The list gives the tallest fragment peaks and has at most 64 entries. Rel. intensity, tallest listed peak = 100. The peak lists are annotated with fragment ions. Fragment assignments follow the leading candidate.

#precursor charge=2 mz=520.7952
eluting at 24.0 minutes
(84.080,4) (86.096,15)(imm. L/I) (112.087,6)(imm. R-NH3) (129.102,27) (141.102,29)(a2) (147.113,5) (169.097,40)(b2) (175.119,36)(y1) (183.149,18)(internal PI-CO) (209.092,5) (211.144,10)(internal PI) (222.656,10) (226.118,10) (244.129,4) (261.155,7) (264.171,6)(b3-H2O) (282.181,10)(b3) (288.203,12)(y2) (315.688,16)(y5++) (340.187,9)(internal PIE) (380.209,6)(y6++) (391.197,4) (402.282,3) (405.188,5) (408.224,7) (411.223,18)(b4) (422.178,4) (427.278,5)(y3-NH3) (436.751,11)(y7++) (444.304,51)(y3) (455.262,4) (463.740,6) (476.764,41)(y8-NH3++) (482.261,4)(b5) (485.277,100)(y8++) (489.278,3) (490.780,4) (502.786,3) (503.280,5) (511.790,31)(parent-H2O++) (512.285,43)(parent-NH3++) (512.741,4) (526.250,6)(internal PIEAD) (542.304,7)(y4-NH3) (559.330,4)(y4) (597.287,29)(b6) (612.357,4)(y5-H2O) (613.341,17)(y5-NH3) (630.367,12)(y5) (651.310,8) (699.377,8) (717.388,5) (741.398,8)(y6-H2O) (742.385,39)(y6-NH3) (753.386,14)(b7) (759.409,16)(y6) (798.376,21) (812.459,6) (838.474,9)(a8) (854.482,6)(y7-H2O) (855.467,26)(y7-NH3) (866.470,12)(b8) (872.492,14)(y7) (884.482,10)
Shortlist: {"APIEADRLR": "secure, 99%"}
Modified residues: none
Formula: C44H77N15O14
Calculated monoisotopic mass: 1039.5774 Da
Explained intensity: 80%
Cleavages seen: 8 of 8
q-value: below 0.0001
Observed mass: 1039.576 Da

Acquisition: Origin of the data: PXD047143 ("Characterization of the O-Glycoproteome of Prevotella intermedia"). The sample under study is from Prevotella intermedia ATCC 25611 = DSM 20706. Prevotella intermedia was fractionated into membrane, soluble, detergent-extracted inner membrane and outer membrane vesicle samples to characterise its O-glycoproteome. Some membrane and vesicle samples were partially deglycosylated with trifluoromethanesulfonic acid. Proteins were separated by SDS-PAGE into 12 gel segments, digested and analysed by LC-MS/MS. The sample: strain: ATCC 25611. Enzyme used for proteolysis: trypsin. The mass spectrometer was Orbitrap Fusion Lumos.